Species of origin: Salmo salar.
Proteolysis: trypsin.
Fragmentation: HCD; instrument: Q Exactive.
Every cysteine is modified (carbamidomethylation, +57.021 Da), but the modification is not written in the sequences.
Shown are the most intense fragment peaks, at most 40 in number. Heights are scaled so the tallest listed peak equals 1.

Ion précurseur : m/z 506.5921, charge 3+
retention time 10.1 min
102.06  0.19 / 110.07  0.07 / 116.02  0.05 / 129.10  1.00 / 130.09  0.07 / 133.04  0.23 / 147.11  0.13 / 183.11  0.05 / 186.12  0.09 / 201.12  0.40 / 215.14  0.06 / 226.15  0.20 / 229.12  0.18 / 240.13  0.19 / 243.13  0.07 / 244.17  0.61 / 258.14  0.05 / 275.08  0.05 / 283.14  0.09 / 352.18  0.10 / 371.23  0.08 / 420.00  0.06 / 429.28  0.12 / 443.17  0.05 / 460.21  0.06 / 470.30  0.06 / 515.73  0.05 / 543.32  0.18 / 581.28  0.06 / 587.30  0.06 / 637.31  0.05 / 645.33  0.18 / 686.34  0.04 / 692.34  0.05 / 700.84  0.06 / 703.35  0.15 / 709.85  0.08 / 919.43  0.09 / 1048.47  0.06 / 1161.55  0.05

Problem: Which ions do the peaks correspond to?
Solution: immonium E = 102.06, y1-H2O = 129.10, y1-NH3 = 130.09, immonium C(cam) = 133.04, y1 = 147.11, int. GK = 186.12, a2 = 201.12, int. LE-CO = 215.14, y2-H2O = 226.15, b2 = 229.12, int. EK-H2O = 240.13, int. LE = 243.13, y2 = 244.17, int. EK = 258.14, int. CN = 275.08, y6^2 = 352.18, int. EKL = 371.23, y4 = 429.28, y8^2 = 460.21, b4 = 470.30, y9-H2O^2 = 515.73, y5 = 543.32, y10^2 = 581.28, y11^2 = 645.33, b12^2 = 686.34, y12-H2O^2 = 700.84, y6 = 703.35, y12^2 = 709.85, y8 = 919.43, y9 = 1048.47, y10 = 1161.55

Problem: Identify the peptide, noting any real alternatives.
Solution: VEKLESECNGKPK (prob. 99%)

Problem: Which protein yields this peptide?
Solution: Cerebellin-2 (LOC123727253, A0ABM3CYA5), residues 78 to 90 (not unique: other genes encoding it, 1).

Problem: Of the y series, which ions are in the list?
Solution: y1, y2, y4, y5, y6, y8, y9, y10, y11 and y12.